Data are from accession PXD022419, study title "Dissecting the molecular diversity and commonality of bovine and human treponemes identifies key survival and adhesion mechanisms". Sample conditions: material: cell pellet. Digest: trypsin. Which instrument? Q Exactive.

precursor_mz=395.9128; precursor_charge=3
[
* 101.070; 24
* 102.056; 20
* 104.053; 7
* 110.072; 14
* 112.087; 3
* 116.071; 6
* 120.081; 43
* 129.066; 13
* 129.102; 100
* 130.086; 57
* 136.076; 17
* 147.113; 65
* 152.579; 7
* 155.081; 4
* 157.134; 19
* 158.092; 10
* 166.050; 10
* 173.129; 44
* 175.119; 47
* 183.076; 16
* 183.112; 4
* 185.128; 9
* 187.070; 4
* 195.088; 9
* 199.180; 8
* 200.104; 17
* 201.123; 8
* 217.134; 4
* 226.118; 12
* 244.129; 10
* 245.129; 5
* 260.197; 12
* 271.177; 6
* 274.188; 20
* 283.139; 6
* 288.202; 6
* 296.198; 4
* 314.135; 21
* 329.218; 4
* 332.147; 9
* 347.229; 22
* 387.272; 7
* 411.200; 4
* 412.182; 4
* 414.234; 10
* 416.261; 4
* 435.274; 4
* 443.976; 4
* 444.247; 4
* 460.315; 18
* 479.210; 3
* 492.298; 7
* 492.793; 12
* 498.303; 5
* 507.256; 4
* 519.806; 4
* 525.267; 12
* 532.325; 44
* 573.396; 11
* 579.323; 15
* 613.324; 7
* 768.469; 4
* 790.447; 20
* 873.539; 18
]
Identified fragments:
101.070 imm. Q
129.102 y1-H2O
130.086 y1-NH3
147.113 y1
157.134 a2
185.128 b2
260.197 y2
329.218 y3-H2O
347.229 y3
414.234 internal GDKI
460.315 y4
492.298 y9-H2O²⁺
492.793 y9-NH3²⁺
573.396 y5
613.324 b6
873.539 y8
Sequence: IAQGDKIISIK 99%
Mods: none
Formula: C53H96N14O16
Calculated monoisotopic mass: 1184.7129 Da
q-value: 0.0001